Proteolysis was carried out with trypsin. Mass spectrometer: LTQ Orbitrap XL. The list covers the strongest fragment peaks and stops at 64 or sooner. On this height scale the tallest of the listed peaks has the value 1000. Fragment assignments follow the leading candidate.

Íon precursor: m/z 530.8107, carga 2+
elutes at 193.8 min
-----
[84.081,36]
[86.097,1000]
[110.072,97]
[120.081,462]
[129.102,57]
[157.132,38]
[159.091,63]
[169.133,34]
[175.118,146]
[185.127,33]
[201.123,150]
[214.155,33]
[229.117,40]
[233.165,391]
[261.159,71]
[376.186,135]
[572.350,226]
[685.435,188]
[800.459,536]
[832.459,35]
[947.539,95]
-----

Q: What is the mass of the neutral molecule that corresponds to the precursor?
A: The neutral mass is 1059.607 Da, from (m/z − 1.00728) × 2.

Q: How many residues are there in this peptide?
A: The peptide has 9 residues.

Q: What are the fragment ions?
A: 175.118 -> y1, 572.350 -> y5, 685.435 -> y6, 800.459 -> y7, 261.159 -> b2, 376.186 -> b3, 233.165 -> a2, 201.123 -> int(DL-CO), 229.117 -> int(DL), 86.097 -> imm(L/I), 120.081 -> imm(F)

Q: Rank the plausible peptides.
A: LFDLGQLVR, probability 99%

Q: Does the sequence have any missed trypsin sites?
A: Missed cleavages: none.